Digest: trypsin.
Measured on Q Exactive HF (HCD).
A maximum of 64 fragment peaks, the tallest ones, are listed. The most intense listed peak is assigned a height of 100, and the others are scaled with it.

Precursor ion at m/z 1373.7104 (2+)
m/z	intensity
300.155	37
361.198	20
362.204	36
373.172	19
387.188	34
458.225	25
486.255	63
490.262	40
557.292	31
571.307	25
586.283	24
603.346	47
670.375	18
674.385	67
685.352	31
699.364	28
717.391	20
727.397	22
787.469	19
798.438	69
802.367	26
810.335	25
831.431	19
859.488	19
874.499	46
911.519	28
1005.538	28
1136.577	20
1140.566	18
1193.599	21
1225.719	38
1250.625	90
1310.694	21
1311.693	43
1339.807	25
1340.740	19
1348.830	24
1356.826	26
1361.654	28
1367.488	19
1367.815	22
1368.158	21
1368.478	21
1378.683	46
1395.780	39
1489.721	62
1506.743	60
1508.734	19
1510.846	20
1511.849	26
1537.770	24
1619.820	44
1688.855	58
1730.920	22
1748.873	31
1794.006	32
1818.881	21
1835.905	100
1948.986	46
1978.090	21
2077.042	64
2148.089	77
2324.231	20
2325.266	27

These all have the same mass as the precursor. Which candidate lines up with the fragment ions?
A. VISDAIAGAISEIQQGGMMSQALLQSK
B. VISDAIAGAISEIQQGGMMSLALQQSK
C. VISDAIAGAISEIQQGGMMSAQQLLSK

VISDAIAGAISEIQQGGMMSLALQQSK, choice B. Counting the matched b and y ions gives 20 for A, 23 for B and 19 for C.

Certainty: 0.99
Peak labels: 362.204 (y3 +QSK) | 490.262 (y4 +Q) | 603.346 (y5 +L) | 674.385 (y6 +A) | 787.469 (y7 +L) | 874.499 (y8 +S) | 1005.538 (y9 +M) | 1136.577 (y10 +M) | 1193.599 (y11 +G) | 1250.625 (y12 +G) | 1378.683 (y13 +Q) | 1506.743 (y14 +Q) | 1619.820 (y15 +I) | 1748.873 (y16 +E) | 1835.905 (y17 +S) | 1948.986 (y18 +I) | 2077.042 (y20 +GA) | 2148.089 (y21 +A) | 486.255 (b5) | 670.375 (b7 +IA) | 727.397 (b8 +G) | 798.438 (b9 +A) | 911.519 (b10 +I) | 1361.654 (y13-NH3) | 1489.721 (y14-NH3) | 1818.881 (y17-NH3) | 300.155 (DAI internal) | 387.188 (ISDA internal) | 458.225 (SEIQ internal)